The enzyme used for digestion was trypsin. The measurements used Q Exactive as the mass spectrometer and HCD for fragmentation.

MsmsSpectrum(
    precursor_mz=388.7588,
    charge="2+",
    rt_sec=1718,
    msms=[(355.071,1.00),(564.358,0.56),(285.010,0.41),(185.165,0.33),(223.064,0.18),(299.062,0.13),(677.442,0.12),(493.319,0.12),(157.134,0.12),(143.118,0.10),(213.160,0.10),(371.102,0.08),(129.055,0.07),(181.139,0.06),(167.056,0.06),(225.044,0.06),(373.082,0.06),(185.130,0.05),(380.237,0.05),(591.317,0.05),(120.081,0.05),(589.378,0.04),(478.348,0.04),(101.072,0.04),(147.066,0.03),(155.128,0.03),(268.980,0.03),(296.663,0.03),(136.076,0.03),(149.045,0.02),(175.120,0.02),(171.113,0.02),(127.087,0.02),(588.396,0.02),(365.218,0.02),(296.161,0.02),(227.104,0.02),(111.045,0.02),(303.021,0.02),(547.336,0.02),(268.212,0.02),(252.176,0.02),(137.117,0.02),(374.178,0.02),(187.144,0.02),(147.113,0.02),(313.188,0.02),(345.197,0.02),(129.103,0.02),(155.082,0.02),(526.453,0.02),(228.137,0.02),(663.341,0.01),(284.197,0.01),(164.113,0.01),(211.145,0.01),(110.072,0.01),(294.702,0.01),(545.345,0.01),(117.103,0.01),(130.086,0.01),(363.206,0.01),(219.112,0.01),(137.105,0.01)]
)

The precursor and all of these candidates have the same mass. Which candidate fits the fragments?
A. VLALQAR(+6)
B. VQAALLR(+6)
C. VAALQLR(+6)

A - VLALQAR(+6). Series b and y, matched ions: 8 for A, 4 for B and 3 for C.

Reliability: very strong
Annotation:
  101.072 imm(Q)
  164.113 y1-NH3
  181.139 y1
  185.165 a2
  213.160 b2
  252.176 y2
  284.197 b3
  313.188 int. ALQ
  363.206 y3-NH3
  380.237 y3
  493.319 y4
  547.336 y5-NH3
  564.358 y5
  677.442 y6